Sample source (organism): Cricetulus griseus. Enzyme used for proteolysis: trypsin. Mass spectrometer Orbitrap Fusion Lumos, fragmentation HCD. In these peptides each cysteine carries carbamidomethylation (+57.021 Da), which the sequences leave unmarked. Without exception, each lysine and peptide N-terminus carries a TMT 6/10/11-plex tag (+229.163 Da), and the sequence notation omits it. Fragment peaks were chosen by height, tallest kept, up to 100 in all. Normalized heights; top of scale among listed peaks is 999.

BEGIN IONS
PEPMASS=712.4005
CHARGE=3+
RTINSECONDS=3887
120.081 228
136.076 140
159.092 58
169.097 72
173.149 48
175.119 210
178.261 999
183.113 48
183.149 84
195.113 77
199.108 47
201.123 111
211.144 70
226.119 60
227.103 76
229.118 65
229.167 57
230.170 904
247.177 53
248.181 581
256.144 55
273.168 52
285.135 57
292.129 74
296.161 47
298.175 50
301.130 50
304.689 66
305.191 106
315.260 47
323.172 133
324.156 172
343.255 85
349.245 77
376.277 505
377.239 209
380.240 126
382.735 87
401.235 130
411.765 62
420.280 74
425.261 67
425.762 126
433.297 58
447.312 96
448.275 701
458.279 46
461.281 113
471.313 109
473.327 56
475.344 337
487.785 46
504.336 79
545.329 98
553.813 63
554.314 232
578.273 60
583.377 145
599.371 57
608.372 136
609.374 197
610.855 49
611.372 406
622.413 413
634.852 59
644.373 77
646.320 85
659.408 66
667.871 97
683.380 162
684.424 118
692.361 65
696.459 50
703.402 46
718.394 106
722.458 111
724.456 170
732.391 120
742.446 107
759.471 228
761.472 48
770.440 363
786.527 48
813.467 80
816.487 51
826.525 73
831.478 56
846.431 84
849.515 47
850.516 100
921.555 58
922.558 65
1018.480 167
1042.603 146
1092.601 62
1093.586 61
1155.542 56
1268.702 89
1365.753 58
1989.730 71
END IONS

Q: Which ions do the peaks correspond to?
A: 376.277 = y_1 +K, 475.344 = y_2 +V, 622.413 = y_3 +F, 759.471 = y_4 +H, 380.240 = y_4^2, 1042.603 = y_6 +PW, 1268.702 = y_8 +PE, 634.852 = y_8^2, 1365.753 = y_9 +P, 683.380 = y_9^2, 377.239 = b_1 +F, 448.275 = b_2 +A, 545.329 = b_3 +P, 770.440 = b_5 +PQ, 1093.586 = b_8 +PPE, 742.446 = y_4-NH3, 349.245 = a_1, 420.280 = a_2, 323.172 = PPQ internal, 324.156 = PPE internal, 646.320 = PPQPPE internal, 120.081 = immonium F, 159.092 = immonium W, 230.170 = cleaved tag

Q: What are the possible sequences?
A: FAPPQPPEPWHFVK 99%

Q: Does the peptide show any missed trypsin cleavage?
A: Zero missed sites.

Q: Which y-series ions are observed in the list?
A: y1, y2, y3, y4, y6, y8 and y9.

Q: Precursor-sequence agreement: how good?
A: Error in ppm: +1.3 (calculated m/z 712.3996).